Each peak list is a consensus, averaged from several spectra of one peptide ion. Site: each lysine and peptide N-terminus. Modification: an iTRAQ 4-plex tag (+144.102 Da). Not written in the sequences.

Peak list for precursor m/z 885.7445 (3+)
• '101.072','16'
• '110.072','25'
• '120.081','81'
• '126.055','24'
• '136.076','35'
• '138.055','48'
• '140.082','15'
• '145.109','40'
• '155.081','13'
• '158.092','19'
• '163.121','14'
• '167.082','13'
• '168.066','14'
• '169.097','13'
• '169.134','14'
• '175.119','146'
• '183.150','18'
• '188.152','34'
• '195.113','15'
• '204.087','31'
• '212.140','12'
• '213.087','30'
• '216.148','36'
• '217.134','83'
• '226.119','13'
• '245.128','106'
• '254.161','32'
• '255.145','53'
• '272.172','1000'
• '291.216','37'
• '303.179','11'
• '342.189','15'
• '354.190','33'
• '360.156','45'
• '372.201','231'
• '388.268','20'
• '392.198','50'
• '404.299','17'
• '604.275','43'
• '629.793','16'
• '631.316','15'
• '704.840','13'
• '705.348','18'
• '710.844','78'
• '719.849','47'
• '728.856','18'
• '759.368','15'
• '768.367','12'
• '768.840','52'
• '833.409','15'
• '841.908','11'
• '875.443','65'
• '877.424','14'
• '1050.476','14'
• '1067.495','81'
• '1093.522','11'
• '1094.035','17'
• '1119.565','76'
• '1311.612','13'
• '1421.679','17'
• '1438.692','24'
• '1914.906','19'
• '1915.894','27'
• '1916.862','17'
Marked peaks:
mz,ion
175.119,y1 +R
272.172,y2 +P
631.316,y5 +FPD
875.443,y7 +PF
1119.565,y9 +PF
1093.522,y17++
216.148,b1 +A
303.179,b2 +S
629.793,b9++
768.840,b11++ +YD
158.092,y1-NH3
254.161,y2-H2O
255.145,y2-NH3
372.201,b3-H3PO4
1438.692,b11-H3PO4
719.849,b11-H3PO4++
768.367,b12-H3PO4++
841.908,b13-H3PO4++
188.152,a1
195.113,internal-PP
213.087,internal-DP
217.134,internal-PF-CO
245.128,internal-PF
360.156,internal-DPF
392.198,internal-FPF
604.275,internal-PFFPD
101.072,imm Q
120.081,imm F
136.076,imm Y
145.109,whole tag
1094.035,y17++ iso1
ID: ASS(+79.97)PPRYFQYDPFPFFPDPR
Confidence: almost certain, 98%
Formula: C122[13C]3H168N28[15N]O34P; Calculated mass: 2654.2117 Da; Share of listed intensity explained: 77%; Protein match: TRIO and F-actin-binding protein (Triobp, Q99KW3); Residues the ladder does not order: P4-Q9, Y10-D11, P12-F13, P14-F15, F16-D18

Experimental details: The material is from Mus musculus. MS2 fragmentation method: HCD.